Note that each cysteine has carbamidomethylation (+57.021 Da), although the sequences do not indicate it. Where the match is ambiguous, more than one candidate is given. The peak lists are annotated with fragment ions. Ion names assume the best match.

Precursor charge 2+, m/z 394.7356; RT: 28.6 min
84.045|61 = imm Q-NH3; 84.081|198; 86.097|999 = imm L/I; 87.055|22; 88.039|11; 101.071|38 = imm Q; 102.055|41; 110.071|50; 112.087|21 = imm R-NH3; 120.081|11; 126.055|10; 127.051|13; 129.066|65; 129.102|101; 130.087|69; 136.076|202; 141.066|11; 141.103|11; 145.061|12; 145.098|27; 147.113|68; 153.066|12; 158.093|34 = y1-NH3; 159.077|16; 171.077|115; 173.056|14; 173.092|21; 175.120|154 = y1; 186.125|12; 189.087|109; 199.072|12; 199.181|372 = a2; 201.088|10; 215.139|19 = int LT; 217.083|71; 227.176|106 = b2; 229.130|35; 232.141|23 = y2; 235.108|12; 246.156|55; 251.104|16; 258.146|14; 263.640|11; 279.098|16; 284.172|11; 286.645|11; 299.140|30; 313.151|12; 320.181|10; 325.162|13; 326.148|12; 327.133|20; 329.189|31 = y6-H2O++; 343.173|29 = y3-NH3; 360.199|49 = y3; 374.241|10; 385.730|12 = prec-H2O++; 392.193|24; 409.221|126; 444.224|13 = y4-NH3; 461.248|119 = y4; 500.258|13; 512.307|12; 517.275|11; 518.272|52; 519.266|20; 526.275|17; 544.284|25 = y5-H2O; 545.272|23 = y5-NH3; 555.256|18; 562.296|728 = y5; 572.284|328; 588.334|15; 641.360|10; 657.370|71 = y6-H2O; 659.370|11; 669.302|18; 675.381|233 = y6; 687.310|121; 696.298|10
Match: ILTTQGR
Probability: 0.99
Alternative assignments: none in contention
Mods: none; Monoisotopic mass: 787.4552 Da; Explained intensity: 57%; Observed mass: 787.457 Da; Stretches of unproven order: none

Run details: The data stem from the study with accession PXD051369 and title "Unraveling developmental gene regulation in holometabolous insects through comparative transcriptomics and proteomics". Organism of origin: Bombyx mori. Experimental condition: material: whole animal; time: pupa, day 3 post-pupation; stage: pupa. The protease here was trypsin. Tandem mass spectra were obtained on Orbitrap Exploris 480 by means of HCD fragmentation.